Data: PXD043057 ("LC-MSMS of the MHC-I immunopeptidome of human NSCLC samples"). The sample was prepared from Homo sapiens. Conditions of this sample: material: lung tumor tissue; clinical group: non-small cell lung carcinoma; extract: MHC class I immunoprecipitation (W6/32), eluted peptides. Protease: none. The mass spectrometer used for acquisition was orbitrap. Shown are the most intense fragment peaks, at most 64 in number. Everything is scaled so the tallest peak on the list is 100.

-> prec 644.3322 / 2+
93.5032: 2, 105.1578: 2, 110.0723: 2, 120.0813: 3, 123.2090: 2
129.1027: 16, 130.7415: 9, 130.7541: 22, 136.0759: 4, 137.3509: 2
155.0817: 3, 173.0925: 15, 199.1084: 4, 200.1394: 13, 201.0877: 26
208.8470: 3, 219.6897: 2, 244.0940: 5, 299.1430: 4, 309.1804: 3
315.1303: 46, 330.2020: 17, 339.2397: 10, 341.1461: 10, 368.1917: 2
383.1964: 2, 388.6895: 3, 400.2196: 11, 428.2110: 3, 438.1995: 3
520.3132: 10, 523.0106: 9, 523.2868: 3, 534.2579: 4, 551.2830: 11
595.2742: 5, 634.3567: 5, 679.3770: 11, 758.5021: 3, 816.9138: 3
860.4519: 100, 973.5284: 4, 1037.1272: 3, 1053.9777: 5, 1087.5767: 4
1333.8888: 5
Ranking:
1. AENIPENPLKY - 99%
Mods: none
Elemental formula: C58H90N14O19
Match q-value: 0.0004
Order taken from the database: A1-E2, P5-E6, P8-Y11
Assignments: 520.3132 y4, 634.3567 y5, 860.4519 y7, 973.5284 y8, 1087.5767 y9, 201.0877 b2, 315.1303 b3, 428.2110 b4, 173.0925 a2, 400.2196 a4, 244.0940 EN internal, 339.2397 PLK internal, 341.1461 PEN internal, 438.1995 PENP internal, 551.2830 PENPL internal, 679.3770 PENPLK internal, 136.0759 Y immonium